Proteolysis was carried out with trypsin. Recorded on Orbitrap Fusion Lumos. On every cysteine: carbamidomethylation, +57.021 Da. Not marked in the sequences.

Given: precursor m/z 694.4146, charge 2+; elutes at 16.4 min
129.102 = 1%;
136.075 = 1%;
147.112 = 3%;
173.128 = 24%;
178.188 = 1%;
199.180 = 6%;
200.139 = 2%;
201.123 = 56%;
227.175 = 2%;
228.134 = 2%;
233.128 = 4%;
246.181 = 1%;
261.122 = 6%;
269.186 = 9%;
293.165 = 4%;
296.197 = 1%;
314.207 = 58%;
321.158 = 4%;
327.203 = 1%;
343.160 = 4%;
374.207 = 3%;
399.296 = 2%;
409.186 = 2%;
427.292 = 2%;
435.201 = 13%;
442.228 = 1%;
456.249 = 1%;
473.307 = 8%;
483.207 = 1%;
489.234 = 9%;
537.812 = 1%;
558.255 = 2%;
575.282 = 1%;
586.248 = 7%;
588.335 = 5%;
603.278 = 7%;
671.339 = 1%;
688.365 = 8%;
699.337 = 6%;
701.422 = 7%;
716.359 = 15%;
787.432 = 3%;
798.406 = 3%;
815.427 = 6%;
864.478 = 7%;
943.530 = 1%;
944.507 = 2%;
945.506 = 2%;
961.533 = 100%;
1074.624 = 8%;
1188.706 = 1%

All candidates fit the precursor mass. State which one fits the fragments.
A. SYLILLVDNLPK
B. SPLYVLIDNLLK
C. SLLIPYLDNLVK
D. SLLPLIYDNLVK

SLLIPYLDNLVK, listed as C. Match counts for b and y ions: 1 for A, 1 for B, 12 for C and 9 for D.

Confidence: 0.99
Explained peaks:
  147.112 y1
  246.181 y2
  473.307 y4
  588.335 y5
  701.422 y6
  864.478 y7
  961.533 y8
  1074.624 y9
  537.812 y9 2+
  201.123 b2
  314.207 b3
  427.292 b4
  129.102 y1-H2O
  943.530 y8-H2O
  944.507 y8-NH3
  296.197 b3-H2O
  173.128 a2
  399.296 a4
  199.180 int LL-CO
  200.139 int NL-CO
  227.175 int LL
  228.134 int NL
  233.128 int PY-CO
  261.122 int PY
  327.203 int NLV
  343.160 int LDN
  374.207 int IPY
  442.228 int DNLV
  489.234 int PYLD
  603.278 int PYLDN
  716.359 int PYLDNL
  136.075 imm Y
  945.506 y8-NH3 M+1